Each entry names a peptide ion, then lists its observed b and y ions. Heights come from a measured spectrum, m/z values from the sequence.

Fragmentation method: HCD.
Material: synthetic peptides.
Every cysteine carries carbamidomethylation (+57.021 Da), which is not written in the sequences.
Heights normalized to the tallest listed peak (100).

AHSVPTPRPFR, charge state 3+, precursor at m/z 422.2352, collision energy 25
```text
175.119|1% = y(1)
209.103|27% = b(2)
296.135|2% = b(3)
419.240|1% = y(3)
435.751|13% = y(7)^2+
485.285|10% = y(8)^2+
528.801|100% = y(9)^2+
597.331|3% = y(10)^2+
```

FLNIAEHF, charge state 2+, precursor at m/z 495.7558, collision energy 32
```text
166.086|61% = y(1)
261.160|34% = b(2)
303.145|100% = y(2)
375.203|16% = b(3)
432.188|22% = y(3)
503.225|44% = y(4)
616.309|22% = y(5)
730.352|76% = y(6)
843.436|19% = y(7)
```

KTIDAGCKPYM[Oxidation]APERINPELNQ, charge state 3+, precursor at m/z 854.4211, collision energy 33
```text
147.076|95% = y(1)
230.150|29% = b(2)
261.119|100% = y(2)
343.234|14% = b(3)
374.203|17% = y(3)
458.261|36% = b(4)
486.253|2% = b(9)^2+
529.298|14% = b(5)
567.784|5% = b(10)^2+
586.320|7% = b(6)
600.299|19% = y(5)
676.820|5% = b(12)^2+
714.342|5% = y(6)
746.350|19% = b(7)
827.426|5% = y(7)
867.919|5% = b(15)^2+
874.445|31% = b(8)
908.457|5% = y(15)^2+
924.461|5% = b(16)^2+
981.482|21% = b(17)^2+
983.527|2% = y(8)
1016.983|5% = y(17)^2+
1052.501|5% = y(18)^2+
1094.530|31% = b(19)^2+
1112.569|5% = y(9)
1134.561|7% = b(10)
1151.072|12% = b(20)^2+
1166.557|2% = y(20)^2+
1208.093|7% = b(21)^2+
1209.622|17% = y(10)
1217.080|2% = y(21)^2+
1280.659|2% = y(11)
```

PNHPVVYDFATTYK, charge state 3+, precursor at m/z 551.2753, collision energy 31
```text
147.113|36% = y(1)
175.085|3% = b(3)^2+
212.103|5% = b(2)
273.145|59% = b(5)^2+
292.158|6% = y(5)^2+
310.176|29% = y(2)
322.679|26% = b(6)^2+
349.162|69% = b(3)
365.692|4% = y(6)^2+
404.211|8% = b(7)^2+
411.224|29% = y(3)
446.215|14% = b(4)
461.725|24% = b(8)^2+
504.737|4% = y(8)^2+
512.271|60% = y(4)
535.259|6% = b(9)^2+
545.283|100% = b(5)
583.309|66% = y(5)
603.806|4% = y(10)^2+
644.352|76% = b(6)
652.332|8% = y(11)^2+
671.825|29% = b(12)^2+
730.377|65% = y(6)
777.883|3% = y(13)^2+
807.415|8% = b(7)
845.404|77% = y(7)
922.442|25% = b(8)
1008.467|45% = y(8)
1069.510|4% = b(9)
1107.536|20% = y(9)
```

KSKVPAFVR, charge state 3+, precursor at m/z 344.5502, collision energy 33
```text
175.119|76% = y(1)
216.134|35% = b(2)
270.679|2% = b(5)^2+
274.187|28% = y(2)
295.176|19% = y(5)^2+
306.197|1% = b(6)^2+
344.229|9% = b(3)
421.256|91% = y(3)
443.298|5% = b(4)
492.293|100% = y(4)
589.346|93% = y(5)
688.414|11% = y(6)
```

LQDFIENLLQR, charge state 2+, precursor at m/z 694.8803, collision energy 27
```text
175.119|10% = y(1)
242.150|56% = b(2)
303.178|14% = y(2)
357.177|31% = b(3)
416.262|16% = y(3)
504.245|15% = b(4)
529.346|7% = y(4)
617.329|6% = b(5)
638.338|9% = y(10)^2+
643.389|21% = y(5)
746.372|2% = b(6)
772.431|55% = y(6)
860.415|1% = b(7)
885.515|36% = y(7)
973.499|3% = b(8)
1032.584|25% = y(8)
1147.611|100% = y(9)
1275.669|2% = y(10)
```

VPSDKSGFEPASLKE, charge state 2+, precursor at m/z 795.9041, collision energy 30
```text
197.128|13% = b(2)
276.155|48% = y(2)
284.160|4% = b(3)
389.239|11% = y(3)
399.187|13% = b(4)
476.271|12% = y(4)
522.753|2% = b(10)^2+
527.282|12% = b(5)
547.309|2% = y(5)
558.272|5% = b(11)^2+
596.814|5% = y(11)^2+
601.788|10% = b(12)^2+
614.314|6% = b(6)
644.361|43% = y(6)
654.328|5% = y(12)^2+
658.330|4% = b(13)^2+
671.336|3% = b(7)
697.844|10% = y(13)^2+
722.378|12% = b(14)^2+
746.370|100% = y(14)^2+
773.404|6% = y(7)
818.404|6% = b(8)
920.472|4% = y(8)
947.447|28% = b(9)
977.494|12% = y(9)
1044.500|1% = b(10)
1064.526|21% = y(10)
1115.537|7% = b(11)
1192.621|8% = y(11)
1202.569|9% = b(12)
1307.648|4% = y(12)
1315.653|18% = b(13)
1394.680|12% = y(13)
1491.733|3% = y(14)
```

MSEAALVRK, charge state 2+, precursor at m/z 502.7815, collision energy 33
```text
147.113|7% = y(1)
219.080|28% = b(2)
258.187|2% = y(4)^2+
293.705|4% = y(5)^2+
303.214|11% = y(2)
329.224|9% = y(6)^2+
348.122|16% = b(3)
393.745|10% = y(7)^2+
402.282|23% = y(3)
419.159|7% = b(4)
437.261|28% = y(8)^2+
490.197|2% = b(5)
515.366|41% = y(4)
586.404|75% = y(5)
657.441|99% = y(6)
786.483|69% = y(7)
858.450|3% = b(8)
873.515|100% = y(8)
```

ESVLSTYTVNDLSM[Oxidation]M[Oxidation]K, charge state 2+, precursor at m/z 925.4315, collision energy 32
```text
147.113|6% = y(1)
217.082|39% = b(2)
294.148|20% = y(2)
316.150|100% = b(3)
429.234|24% = b(4)
441.184|26% = y(3)
528.216|97% = y(4)
617.314|3% = b(6)
641.300|55% = y(5)
756.327|23% = y(6)
870.370|55% = y(7)
969.438|32% = y(8)
1070.486|64% = y(9)
1233.549|41% = y(10)
1322.647|3% = b(12)
1334.597|30% = y(11)
1421.629|47% = y(12)
1534.713|11% = y(13)
```

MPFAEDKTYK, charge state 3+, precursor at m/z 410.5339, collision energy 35
```text
147.113|68% = y(1)
270.163|2% = y(4)^2+
310.176|39% = y(2)
327.676|10% = y(5)^2+
376.169|9% = b(3)
411.224|59% = y(3)
427.716|21% = y(7)^2+
447.206|3% = b(4)
501.251|22% = y(8)^2+
539.319|37% = y(4)
549.777|11% = y(9)^2+
654.346|39% = y(5)
783.388|46% = y(6)
854.425|100% = y(7)
1001.494|55% = y(8)
```

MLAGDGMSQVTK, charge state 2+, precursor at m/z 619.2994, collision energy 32
```text
147.113|11% = y(1)
245.132|47% = b(2)
248.160|11% = y(2)
316.169|12% = b(3)
347.229|6% = y(3)
475.287|6% = y(4)
488.217|2% = b(5)
562.320|18% = y(5)
693.360|8% = y(6)
750.381|26% = y(7)
865.408|13% = y(8)
922.430|46% = y(9)
993.467|100% = y(10)
1106.551|8% = y(11)
```

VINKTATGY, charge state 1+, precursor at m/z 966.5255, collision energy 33
```text
182.081|4% = y(1)
213.160|55% = b(2)
327.203|61% = b(3)
340.150|10% = y(3)
455.298|56% = b(4)
512.235|4% = y(5)
556.345|100% = b(5)
627.382|54% = b(6)
640.330|49% = y(6)
728.430|39% = b(7)
754.373|41% = y(7)
785.452|14% = b(8)
867.457|5% = y(8)
```

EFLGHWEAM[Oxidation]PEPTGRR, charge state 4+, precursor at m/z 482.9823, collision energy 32
```text
130.085|3% = y(3)^3+
175.119|11% = y(1)
271.484|7% = y(7)^3+
277.118|3% = b(2)
293.675|43% = y(5)^2+
358.196|5% = y(6)^2+
406.722|100% = y(7)^2+
480.240|10% = y(8)^2+
494.902|13% = y(12)^3+
513.909|20% = y(13)^3+
515.759|12% = y(9)^2+
551.604|16% = y(14)^3+
580.280|12% = y(10)^2+
586.342|21% = y(5)
600.626|2% = y(15)^3+
673.320|36% = y(11)^2+
715.385|2% = y(6)
770.362|2% = b(6)
812.437|4% = y(7)
```